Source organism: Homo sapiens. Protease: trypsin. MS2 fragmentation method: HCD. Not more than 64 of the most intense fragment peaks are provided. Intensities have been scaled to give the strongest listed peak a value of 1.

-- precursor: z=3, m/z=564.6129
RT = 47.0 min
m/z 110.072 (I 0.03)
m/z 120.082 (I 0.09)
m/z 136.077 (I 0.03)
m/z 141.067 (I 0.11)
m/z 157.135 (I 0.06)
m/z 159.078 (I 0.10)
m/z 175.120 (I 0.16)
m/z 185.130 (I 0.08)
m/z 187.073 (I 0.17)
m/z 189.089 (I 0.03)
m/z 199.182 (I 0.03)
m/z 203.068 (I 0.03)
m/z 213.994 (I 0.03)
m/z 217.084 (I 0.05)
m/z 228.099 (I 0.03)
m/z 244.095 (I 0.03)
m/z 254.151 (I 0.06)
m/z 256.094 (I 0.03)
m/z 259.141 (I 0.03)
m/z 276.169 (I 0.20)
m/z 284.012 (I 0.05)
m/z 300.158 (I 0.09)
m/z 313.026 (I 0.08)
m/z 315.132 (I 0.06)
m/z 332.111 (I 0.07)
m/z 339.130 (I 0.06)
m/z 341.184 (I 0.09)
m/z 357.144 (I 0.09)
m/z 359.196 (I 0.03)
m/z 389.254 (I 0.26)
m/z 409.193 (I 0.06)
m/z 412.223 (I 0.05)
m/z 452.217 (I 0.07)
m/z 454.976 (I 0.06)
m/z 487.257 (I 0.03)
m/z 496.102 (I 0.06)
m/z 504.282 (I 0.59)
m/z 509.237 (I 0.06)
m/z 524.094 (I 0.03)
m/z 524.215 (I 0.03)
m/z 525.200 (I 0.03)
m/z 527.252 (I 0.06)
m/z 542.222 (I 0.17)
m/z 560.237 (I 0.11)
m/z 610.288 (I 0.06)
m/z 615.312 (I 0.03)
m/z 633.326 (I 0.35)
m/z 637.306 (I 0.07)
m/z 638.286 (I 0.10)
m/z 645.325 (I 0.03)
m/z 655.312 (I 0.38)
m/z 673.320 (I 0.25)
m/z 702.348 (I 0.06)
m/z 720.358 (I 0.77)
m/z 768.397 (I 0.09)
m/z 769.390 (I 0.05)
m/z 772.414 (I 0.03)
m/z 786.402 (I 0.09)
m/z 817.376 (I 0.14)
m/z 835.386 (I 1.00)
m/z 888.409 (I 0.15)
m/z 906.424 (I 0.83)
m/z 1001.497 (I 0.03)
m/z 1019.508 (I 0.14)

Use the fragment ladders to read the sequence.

Precursor (3+) at m/z 564.6129: neutral mass 1690.817 Da.

y ions: C-terminus first, starting mass water plus a proton (19.018):
y1 175.120: +156.102 = R
y2 276.169: +101.049 = T
y3 389.254: +113.085 = L/I
y4 504.282: +115.028 = D
y5 633.326: +129.044 = E
y6 720.358: +87.032 = S
y7 835.386: +115.028 = D
y8 906.424: +71.038 = A
y9 1019.508: +113.084 = L/I
Step from the last y ion to MH+: 672.32 = an open gap

b ions in order from the N-terminus, measured from a proton (1.007):
b(n) 187.073: +186.066 = a gap that may be W, or A + D, or E + G (this step gives no order)
b(n) 315.132: +128.059 = Q
b(n) 560.237: +245.105 = an open gap
b(n) 673.320: +113.083 = L/I
b(n) 786.402: +113.082 = L/I

Putting the steps together: [186.066]Q[245.105]LLADSEDLTR. This is not a full sequence. I and L are not distinguished.

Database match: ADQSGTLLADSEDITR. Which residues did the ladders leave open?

AD accounts for the 186.066 gap (calc. 186.064).
SGT accounts for the 245.105 gap (calc. 245.101).
The whole peptide comes to 1690.801 Da, against 1690.817 measured.

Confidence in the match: 99%
Ions assigned: 175.12 y1, 276.17 y2, 389.25 y3, 504.28 y4, 633.33 y5, 720.36 y6, 835.39 y7, 906.42 y8, 1019.51 y9, 187.07 b2, 315.13 b3, 560.24 b6, 673.32 b7, 786.40 b8, 259.14 y2-NH3, 487.26 y4-NH3, 615.31 y5-H2O, 702.35 y6-H2O, 817.38 y7-H2O, 409.19 y7-H2O^2, 888.41 y8-H2O, 1001.50 y9-H2O, 542.22 b6-H2O, 655.31 b7-H2O, 768.40 b8-H2O, 159.08 a2, 645.33 a7, 157.14 internal-LA-CO, 185.13 internal-LA, 189.09 internal-SE-CO, 203.07 internal-DS, 217.08 internal-SE, 244.10 internal-DQ, 300.16 internal-LAD, 332.11 internal-DSE, 359.20 internal-SGTL